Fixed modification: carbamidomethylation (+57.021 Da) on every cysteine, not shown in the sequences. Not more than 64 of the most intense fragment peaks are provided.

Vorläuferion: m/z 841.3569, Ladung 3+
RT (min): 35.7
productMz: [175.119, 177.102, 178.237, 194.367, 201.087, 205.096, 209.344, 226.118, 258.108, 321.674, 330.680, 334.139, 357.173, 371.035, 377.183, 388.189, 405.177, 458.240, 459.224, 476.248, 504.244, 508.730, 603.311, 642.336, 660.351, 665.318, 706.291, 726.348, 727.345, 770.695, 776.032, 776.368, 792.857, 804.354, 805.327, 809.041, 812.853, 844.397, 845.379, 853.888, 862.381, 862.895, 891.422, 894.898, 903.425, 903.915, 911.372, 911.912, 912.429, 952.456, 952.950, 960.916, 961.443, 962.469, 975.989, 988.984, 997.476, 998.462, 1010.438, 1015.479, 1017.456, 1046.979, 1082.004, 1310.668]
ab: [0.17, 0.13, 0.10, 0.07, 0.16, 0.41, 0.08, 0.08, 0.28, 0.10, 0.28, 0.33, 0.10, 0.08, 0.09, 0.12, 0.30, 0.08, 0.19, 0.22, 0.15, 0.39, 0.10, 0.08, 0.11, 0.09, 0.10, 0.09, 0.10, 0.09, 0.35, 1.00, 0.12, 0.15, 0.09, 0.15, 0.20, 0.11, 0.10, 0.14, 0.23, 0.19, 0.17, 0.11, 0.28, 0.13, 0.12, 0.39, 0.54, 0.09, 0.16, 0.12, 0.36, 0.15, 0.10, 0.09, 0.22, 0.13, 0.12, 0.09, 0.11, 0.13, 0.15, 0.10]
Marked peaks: y_1 +R at 175.119, y_5 at 660.351, y_5(2+) at 330.680, y_6(2+) +D at 388.189, b_2 +FG at 205.096, b_3 +E at 334.139, b_4 +A at 405.177, b_5 +V at 504.244, b_6 +V at 603.311, y_5-H2O at 642.336, y_5-H2O(2+) at 321.674, y_7-H3PO4 at 844.397, y_9-H3PO4(2+) at 508.730, y_18-H3PO4(2+) at 960.916, a_2 at 177.102, a_4 at 377.183, a_5 at 476.248, internal-GEA at 258.108, internal-GEAV at 357.173
Candidates, best first:
  FGEAVVVGRPGS(ph)GDGDS(ph)DQSRNR [fair]
  FGEAVVVGRPGS(ph)GDGDSDQS(ph)RNR [speculative]
These differ only in where the modification sits.
Protein match: Voltage-dependent R-type calcium channel subunit alpha-1E (Cacna1e, Q61290) | Residues: 4-26 | Taxon: Mus musculus

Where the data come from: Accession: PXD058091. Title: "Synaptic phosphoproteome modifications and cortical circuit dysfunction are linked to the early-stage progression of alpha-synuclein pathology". This sample is of Mus musculus origin. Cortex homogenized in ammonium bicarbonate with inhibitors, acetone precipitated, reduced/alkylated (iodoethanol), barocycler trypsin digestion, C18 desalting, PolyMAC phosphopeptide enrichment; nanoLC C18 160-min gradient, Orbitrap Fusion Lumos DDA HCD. The sample: strain: C57; material: sensorimotor cortex homogenate; treatment: alpha-synuclein preformed fibrils; time: 3 months post-injection; extract: phosphopeptide enrichment (PolyMAC). For digestion, trypsin was used. Instrument: Orbitrap Fusion Lumos (fragmentation by HCD).